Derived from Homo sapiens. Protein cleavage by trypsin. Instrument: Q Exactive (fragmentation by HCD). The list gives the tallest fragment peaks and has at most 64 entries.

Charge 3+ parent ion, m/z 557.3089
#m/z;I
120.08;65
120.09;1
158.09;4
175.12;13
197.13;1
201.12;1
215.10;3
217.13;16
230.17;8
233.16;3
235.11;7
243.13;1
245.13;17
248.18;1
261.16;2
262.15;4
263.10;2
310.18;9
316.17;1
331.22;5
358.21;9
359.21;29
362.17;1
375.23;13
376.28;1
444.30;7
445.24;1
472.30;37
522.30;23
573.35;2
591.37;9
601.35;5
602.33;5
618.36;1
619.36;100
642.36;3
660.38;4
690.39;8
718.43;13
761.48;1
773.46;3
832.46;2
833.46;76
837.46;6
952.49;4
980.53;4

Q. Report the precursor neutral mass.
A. It is 1668.905 Da, since (m/z − 1.00728) × 3 gives that value.

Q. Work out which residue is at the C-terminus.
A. R, that is, arginine.

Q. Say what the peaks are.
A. 175.12: y1+; 262.15: y2+; 375.23: y3+; 522.30: y4+; 310.18: y5++; 690.39: y6+; 837.46: y7+; 952.49: y8+; 359.21: b1+; 472.30: b2+; 619.36: b3+; 718.43: b4+; 833.46: b5+; 980.53: b6+; 158.09: y1-NH3+; 358.21: y3-NH3+; 602.33: y5-NH3+; 331.22: a1+; 444.30: a2+; 591.37: a3+; 201.12: LS internal; 215.10: VD internal; 217.13: PF-CO internal; 233.16: IF-CO internal; 235.11: DF-CO internal; 245.13: PF internal; 261.16: IF internal; 263.10: DF internal; 316.17: FAP internal; 362.17: FVD internal; 445.24: PFLS internal; 120.08: immonium F; 230.17: intact tag

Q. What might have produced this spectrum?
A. {"[TMT6plex]-EIFVDFAPFLSR": "99%"}

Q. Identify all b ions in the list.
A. b1, b2, b3, b4, b5 and b6.

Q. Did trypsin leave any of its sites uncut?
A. Zero.